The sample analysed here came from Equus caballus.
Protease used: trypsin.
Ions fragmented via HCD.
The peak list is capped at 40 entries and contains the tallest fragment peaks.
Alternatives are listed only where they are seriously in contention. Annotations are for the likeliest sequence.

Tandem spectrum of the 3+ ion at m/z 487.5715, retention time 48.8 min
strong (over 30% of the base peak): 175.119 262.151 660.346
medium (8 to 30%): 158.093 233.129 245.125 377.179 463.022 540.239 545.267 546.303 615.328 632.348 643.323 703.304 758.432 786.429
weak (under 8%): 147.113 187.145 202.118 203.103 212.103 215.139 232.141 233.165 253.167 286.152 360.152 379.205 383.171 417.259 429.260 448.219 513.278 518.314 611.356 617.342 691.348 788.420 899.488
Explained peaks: 175.119 = y1; 262.151 = y2; 377.179 = y3; 540.239 = y4; 703.304 = y5; 417.259 = b3; 546.303 = b4; 660.346 = b5; 379.205 = b6 2+; 158.093 = y1-NH3; 245.125 = y2-NH3; 360.152 = y3-NH3; 643.323 = b5-NH3; 233.165 = a2; 632.348 = a5; 212.103 = internal NP; 286.152 = internal RE; 513.278 = internal LREN
Top candidate: FLRENPYYDSR selected as M+1
Estimated confidence: high
Also possible: n/a
Chemical formula: C66H94N18O20 | Bond coverage: 8 of 10 | Residues whose order the peaks leave open: F1-R3